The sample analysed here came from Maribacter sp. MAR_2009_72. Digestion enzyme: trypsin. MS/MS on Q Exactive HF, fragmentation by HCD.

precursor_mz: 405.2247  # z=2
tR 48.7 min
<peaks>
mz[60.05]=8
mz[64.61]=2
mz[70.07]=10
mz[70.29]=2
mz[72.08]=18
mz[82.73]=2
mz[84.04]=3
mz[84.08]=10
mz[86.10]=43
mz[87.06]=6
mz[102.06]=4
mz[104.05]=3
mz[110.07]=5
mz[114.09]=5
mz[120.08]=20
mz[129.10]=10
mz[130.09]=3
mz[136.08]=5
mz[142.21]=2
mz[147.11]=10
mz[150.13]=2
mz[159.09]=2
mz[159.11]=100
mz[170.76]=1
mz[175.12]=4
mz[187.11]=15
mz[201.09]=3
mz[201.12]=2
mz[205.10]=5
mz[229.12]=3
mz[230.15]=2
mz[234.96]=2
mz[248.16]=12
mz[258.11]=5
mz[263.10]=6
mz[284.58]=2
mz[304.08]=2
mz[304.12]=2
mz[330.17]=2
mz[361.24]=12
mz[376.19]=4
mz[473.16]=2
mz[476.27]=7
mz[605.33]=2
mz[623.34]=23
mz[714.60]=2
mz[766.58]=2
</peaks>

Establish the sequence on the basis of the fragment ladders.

The precursor ion at m/z 405.2247 carries charge 2+, so its neutral mass is 808.435 Da.

y ions read from the C-terminal end; the starting point is water plus a proton (19.018):
y1 147.11: +128.09 = K
y2 248.16: +101.05 = T
y3 361.24: +113.08 = L/I
y4 476.27: +115.03 = D
y5 623.34: +147.07 = F
Taking the last y ion from MH+ leaves 186.10 = tentatively S + V, order unknown

Partial sequence: {186.10}FDLTK. L = Leu or Ile.

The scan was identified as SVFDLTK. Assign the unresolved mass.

- SV: calculated 186.100, observed 186.10
Calculated mass 808.433 Da; observed 808.435 Da.

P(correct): 99%
Labelled peaks:
  60.05 a1
  72.08 imm V
  84.08 imm K-NH3
  86.10 imm L/I
  120.08 imm F
  129.10 y1-H2O
  130.09 y1-NH3
  147.11 y1
  159.11 a2
  187.11 b2
  201.12 int. DL-CO
  229.12 int. DL
  230.15 y2-H2O
  248.16 y2
  263.10 int. FD
  330.17 int. DLT
  361.24 y3
  376.19 int. FDL
  476.27 y4
  605.33 y5-H2O
  623.34 y5